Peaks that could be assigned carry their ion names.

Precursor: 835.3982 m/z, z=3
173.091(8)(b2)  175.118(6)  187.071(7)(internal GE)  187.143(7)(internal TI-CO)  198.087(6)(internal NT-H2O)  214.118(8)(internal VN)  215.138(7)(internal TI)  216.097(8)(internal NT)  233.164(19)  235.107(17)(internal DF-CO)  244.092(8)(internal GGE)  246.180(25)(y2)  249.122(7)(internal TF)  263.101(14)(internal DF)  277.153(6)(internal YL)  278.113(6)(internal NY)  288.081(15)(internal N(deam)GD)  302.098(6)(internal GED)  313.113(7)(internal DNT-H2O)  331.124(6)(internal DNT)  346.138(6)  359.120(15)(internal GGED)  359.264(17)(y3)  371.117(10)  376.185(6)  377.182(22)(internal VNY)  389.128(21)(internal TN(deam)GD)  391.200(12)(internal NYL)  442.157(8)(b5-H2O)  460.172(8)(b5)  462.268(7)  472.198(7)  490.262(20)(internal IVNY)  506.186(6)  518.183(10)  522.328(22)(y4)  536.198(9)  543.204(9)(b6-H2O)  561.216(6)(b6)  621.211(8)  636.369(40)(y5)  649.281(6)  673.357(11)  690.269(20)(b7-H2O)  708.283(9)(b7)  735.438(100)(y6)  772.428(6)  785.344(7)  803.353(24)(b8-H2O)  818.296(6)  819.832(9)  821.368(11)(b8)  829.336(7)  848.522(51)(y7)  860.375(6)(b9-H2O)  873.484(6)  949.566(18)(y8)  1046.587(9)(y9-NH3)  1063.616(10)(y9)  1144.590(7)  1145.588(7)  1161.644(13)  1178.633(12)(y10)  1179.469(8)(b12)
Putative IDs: {"ATN(deam)GDTFLGGEDFDNTIVNYLVK": "95%"}
Calculated mass: 2503.1755 Da; Precursor error: -1.1 ppm; Precursor neutral mass: 2503.173 Da; Order not fixed by the main ion series: A1-T2, N3-D5, G9-D12, V22-K23

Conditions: Source organism: Trichoplax sp. H2. Conditions of this sample: material: whole animals. The peptides come from proteins digested with trypsin. Spectra from Q Exactive, fragmentation method HCD.